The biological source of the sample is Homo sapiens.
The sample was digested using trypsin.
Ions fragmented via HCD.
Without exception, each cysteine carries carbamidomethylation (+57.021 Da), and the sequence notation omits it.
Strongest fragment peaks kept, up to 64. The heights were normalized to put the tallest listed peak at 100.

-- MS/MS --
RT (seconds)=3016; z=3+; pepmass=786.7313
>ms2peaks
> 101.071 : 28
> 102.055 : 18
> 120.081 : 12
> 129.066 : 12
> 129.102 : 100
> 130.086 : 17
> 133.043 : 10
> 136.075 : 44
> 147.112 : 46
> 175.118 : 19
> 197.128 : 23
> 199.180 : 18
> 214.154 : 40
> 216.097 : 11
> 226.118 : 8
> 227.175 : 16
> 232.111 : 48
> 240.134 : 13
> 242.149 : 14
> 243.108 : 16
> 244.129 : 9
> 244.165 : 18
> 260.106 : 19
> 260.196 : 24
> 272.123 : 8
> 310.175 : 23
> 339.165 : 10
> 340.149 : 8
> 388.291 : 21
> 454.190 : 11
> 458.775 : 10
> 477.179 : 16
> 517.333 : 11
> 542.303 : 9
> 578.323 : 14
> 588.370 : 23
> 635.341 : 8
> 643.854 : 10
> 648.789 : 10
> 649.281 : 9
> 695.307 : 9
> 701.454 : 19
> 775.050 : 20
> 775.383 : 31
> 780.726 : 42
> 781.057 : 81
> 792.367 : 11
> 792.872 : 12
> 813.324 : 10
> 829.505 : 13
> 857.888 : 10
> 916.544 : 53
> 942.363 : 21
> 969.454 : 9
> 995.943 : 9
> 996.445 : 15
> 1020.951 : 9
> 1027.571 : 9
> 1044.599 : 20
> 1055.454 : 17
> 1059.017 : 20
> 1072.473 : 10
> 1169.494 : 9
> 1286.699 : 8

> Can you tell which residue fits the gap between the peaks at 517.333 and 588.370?
The distance between the peaks is 71.037, which fits the residue mass of alanine (A), 71.037.

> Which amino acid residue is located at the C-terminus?
Lysine [K].

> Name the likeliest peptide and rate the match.
QLDDKDDEINQQSQLAEKLK
Estimated probability: 0.99

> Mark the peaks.
y1 (147.11), y2 (260.20), y3 (388.29), y4 (517.33), y5 (588.37), y6 (701.45), y7 (829.51), y8 (916.54), y8 2+ (458.78), y9 (1044.60), y11 (1286.70), y11 2+ (643.85), y18 2+ (1059.02), b2 (242.15), b9 (1072.47), y1-H2O (129.10), y1-NH3 (130.09), y9-NH3 (1027.57), y10-NH3 2+ (578.32), y11-NH3 2+ (635.34), b3-H2O (339.17), b3-NH3 (340.15), b4-H2O (454.19), b7-NH3 (813.32), b8-NH3 (942.36), b9-NH3 (1055.45), b10-NH3 (1169.49), b11-H2O 2+ (648.79), b11-NH3 2+ (649.28), a1 (101.07), a2 (214.15), precursor-H2O 3+ (780.73), precursor-NH3 3+ (781.06), int QS (216.10), int NQ (243.11), int DK (244.13), immonium E (102.06)

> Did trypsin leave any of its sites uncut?
2, namely after K5 and K18.

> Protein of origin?
Kinesin heavy chain isoform 5C (KIF5C, O60282), residues 427 to 446.

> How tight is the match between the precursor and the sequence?
The calculated m/z comes out at 786.7310, for an error of +0.4 ppm.